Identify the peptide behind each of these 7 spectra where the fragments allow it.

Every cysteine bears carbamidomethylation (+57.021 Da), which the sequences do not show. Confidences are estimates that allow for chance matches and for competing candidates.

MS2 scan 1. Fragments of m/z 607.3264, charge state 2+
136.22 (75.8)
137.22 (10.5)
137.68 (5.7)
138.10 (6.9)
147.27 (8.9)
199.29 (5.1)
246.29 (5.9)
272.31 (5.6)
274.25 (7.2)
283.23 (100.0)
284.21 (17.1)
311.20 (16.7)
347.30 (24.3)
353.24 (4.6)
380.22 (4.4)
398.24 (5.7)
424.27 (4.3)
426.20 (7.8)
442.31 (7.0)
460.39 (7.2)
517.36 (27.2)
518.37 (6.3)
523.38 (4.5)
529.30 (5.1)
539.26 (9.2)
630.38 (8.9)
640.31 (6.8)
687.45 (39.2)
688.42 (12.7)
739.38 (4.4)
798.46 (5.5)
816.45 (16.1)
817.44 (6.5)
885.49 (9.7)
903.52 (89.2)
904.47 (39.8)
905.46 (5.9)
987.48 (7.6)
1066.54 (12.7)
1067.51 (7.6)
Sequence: FYSEGLGLTVK
Match probability: 99%
Theoretical neutral mass: 1212.6390 Da; Precursor error: -0.7 ppm; Explained intensity: 82%; Protein's organism: Trichodesmium erythraeum; Neutral mass: 1212.638 Da
Fragment ions: y1 at 147.27 | y2 at 246.29 | y3 at 347.30 | y4 at 460.39 | y5 at 517.36 | y6 at 630.38 | y7 at 687.45 | y8 at 816.45 | y9 at 903.52 | y10 at 1066.54 | b2 at 311.20 | b3 at 398.24 | b10 at 1067.51 | y4-H2O at 442.31 | y8-H2O at 798.46 | y9-H2O at 885.49 | b3-H2O at 380.22 | a2 at 283.23 | imm(Y) at 136.22 | y5 M+1 at 518.37 | y7 M+1 at 688.42 | y8 M+1 at 817.44 | y9 M+1 at 904.47

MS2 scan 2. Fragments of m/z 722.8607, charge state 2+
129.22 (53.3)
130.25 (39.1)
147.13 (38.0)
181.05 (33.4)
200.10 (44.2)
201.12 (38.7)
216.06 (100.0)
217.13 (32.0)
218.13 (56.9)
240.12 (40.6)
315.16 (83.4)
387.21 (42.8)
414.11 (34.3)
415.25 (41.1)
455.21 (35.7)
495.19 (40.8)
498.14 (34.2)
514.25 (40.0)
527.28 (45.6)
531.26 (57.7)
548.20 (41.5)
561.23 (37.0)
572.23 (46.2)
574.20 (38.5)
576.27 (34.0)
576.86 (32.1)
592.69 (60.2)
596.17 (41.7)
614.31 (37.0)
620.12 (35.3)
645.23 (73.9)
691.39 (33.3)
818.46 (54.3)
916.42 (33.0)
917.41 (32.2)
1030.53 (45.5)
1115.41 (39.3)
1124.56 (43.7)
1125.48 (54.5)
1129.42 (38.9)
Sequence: KQFEM[+15.9949]AYAELAK
Match probability: 90%
Theoretical neutral mass: 1443.7068 Da; Precursor error: +0.0 ppm; Explained intensity: 16%; Protein's organism: Trichodesmium erythraeum; Neutral mass: 1443.707 Da
Fragment ions: y1 at 147.13 | y2 at 218.13 | y5 at 531.26 | y2-H2O at 200.10 | b2-NH3 at 240.12 | b3-NH3 at 387.21

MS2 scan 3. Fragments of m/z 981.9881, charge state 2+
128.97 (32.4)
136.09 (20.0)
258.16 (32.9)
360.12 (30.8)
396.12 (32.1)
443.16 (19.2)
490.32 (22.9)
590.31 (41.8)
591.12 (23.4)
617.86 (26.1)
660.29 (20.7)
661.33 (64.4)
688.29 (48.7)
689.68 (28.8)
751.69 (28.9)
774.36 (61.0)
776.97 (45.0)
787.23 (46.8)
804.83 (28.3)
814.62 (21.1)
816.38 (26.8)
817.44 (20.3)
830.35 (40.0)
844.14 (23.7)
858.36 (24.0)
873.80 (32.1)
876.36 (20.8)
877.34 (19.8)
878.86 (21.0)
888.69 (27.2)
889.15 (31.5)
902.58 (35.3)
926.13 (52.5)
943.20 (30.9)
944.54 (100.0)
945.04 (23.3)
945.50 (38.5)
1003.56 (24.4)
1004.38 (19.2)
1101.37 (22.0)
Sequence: TETPM[+15.9949]DTNIGIIATDVQK
Match probability: 90%
Theoretical neutral mass: 1961.9616 Da; Precursor error: +0.0 ppm; Explained intensity: 25%; Protein's organism: Trichodesmium erythraeum; Neutral mass: 1961.962 Da
Fragment ions: y5 at 590.31 | y6 at 661.33 | y7 at 774.36 | y9 at 944.54 | y15^2 at 816.38 | y1-H2O at 128.97

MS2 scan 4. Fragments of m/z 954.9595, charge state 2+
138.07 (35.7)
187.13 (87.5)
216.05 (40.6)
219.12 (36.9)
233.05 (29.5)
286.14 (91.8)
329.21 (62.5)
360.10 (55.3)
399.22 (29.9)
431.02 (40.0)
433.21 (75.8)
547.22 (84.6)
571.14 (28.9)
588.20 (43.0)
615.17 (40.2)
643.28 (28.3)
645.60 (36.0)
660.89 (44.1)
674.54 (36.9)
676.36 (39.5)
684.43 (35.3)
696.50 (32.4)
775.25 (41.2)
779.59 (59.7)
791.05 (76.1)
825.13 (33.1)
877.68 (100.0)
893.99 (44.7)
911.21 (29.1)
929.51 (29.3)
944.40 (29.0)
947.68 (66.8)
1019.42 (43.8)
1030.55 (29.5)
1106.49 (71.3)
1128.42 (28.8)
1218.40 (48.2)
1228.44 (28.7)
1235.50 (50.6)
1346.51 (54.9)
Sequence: TIAM[+15.9949]IQESEDVETVEAK
Match probability: 99%
Theoretical neutral mass: 1907.9034 Da; Precursor error: +0.6 ppm; Explained intensity: 31%; Protein's organism: Trichodesmium erythraeum; Neutral mass: 1907.904 Da
Fragment ions: y5 at 547.22 | y6 at 676.36 | y7 at 775.25 | y9 at 1019.42 | y10 at 1106.49 | y11 at 1235.50 | b3 at 286.14 | b4 at 433.21 | a2 at 187.13

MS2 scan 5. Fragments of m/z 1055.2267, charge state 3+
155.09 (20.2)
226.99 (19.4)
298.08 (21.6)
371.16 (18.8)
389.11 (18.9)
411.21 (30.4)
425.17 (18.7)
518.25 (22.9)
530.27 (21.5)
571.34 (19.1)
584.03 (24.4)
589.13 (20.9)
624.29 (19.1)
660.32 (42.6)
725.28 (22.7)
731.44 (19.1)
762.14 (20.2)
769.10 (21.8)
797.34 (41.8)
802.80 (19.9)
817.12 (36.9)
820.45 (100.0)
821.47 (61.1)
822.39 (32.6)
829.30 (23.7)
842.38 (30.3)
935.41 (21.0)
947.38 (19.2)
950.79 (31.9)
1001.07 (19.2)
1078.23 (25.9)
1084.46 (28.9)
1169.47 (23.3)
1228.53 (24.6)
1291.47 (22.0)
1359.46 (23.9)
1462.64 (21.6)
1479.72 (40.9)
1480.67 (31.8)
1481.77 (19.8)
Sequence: ITDSSIEIDKADAVILPGVGSFDPAVQHLR
Match probability: 60%
Neutral mass: 3162.658 Da
Fragment ions: y3 at 425.17 | y7 at 820.45 | y7^2 at 411.21 | y8 at 935.41 | y10 at 1169.47 | y14 at 1479.72 | y15^2 at 797.34 | y22^3 at 769.10 | b13 at 1359.46 | y14-NH3 at 1462.64 | b10-H2O at 1084.46 | a4 at 389.11 | y7 M+1 at 821.47 | y14 M+1 at 1480.67

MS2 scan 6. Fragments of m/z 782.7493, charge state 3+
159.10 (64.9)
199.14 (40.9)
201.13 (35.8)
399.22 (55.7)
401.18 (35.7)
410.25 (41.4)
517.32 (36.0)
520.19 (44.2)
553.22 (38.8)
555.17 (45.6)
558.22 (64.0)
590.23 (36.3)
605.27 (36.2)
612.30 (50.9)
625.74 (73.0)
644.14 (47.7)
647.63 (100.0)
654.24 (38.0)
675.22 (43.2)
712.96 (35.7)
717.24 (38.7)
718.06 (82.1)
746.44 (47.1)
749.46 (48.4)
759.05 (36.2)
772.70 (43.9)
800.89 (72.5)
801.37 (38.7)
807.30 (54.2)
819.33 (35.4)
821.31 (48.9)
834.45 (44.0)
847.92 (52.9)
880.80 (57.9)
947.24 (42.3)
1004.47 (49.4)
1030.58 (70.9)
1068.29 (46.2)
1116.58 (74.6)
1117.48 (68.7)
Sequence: LM[+15.9949]ETNITLANLSGATLEGVNLR
Match probability: 90%
Theoretical neutral mass: 2345.2261 Da; Precursor error: +0.0 ppm; Explained intensity: 10%; Protein's organism: Trichodesmium erythraeum; Neutral mass: 2345.226 Da
Fragment ions: y5 at 558.22 | y11 at 1116.58 | b5 at 605.27 | b7 at 819.33

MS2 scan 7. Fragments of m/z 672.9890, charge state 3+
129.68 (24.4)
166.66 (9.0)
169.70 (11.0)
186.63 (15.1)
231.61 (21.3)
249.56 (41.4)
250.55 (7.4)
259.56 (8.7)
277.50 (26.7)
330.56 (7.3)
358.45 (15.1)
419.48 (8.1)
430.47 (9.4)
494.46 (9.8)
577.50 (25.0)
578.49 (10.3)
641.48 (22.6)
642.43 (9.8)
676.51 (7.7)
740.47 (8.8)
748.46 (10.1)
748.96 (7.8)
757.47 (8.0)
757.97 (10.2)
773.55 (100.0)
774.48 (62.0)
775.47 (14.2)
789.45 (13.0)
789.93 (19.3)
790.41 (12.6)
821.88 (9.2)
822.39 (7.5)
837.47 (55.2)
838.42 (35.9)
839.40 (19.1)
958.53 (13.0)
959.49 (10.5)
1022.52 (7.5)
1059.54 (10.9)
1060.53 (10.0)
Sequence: EFVM[+15.9949]ENQTGKPVFTAM[+15.9949]R
Match probability: 90%
Theoretical neutral mass: 2015.9445 Da; Precursor error: +0.3 ppm; Explained intensity: 25%; Protein's organism: Trichodesmium erythraeum; Neutral mass: 2015.945 Da
Fragment ions: y4 at 494.46 | y5 at 641.48 | y6 at 740.47 | y7 at 837.47 | y7^2 at 419.48 | y9 at 1022.52 | y14^2 at 821.88 | b3-H2O at 358.45 | y5 M+1 at 642.43 | y7 M+1 at 838.42

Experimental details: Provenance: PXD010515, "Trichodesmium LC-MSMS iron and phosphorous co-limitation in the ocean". The sample derives from Trichodesmium erythraeum IMS101. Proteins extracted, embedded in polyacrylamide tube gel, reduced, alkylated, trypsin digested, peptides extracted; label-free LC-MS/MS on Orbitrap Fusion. The sample was digested using trypsin. The peptides were measured on Orbitrap Fusion. The fragment scans are low resolution (about ±0.5 m/z).